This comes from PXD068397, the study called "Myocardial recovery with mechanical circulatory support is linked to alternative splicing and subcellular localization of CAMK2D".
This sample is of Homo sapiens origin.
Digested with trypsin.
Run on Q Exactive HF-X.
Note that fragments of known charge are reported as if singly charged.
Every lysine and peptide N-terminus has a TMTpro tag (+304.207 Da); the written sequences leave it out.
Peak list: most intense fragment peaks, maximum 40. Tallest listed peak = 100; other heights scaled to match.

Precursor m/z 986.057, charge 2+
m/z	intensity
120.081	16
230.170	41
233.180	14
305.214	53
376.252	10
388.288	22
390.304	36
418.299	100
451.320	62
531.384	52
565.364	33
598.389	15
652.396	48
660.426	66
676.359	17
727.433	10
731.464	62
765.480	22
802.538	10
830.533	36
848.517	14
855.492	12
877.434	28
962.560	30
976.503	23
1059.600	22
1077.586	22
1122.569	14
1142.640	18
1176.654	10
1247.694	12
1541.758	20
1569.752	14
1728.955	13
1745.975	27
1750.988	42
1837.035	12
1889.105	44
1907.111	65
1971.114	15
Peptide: LIEAVDNM[Oxidation]LSNK
Confidence in the match: very high
Alternative assignments: n/a
Modifications: oxidation on M8
Molecular formula: C73[13C]14H149N17[15N]4O27S
Protein: EH domain-containing protein 4 (EHD4, Q9H223)
Residues: 381-392
Organism: Homo sapiens
Order not fixed by the main ion series: D6-N7
Peak annotations:
- 305.214: cleaved tag
- 390.304: a1
- 418.299: b1
- 451.320: y1
- 531.384: b2
- 565.364: y2
- 652.396: y3
- 660.426: b3
- 731.464: b4
- 765.480: y4
- 802.538: a5
- 830.533: b5
- 848.517: y5-CH4SO
- 962.560: y6-CH4SO
- 1059.600: b7
- 1077.586: y7-CH4SO
- 1142.640: b8-CH4SO
- 1176.654: y8-CH4SO
- 1247.694: y9-CH4SO
- 1971.114: precursor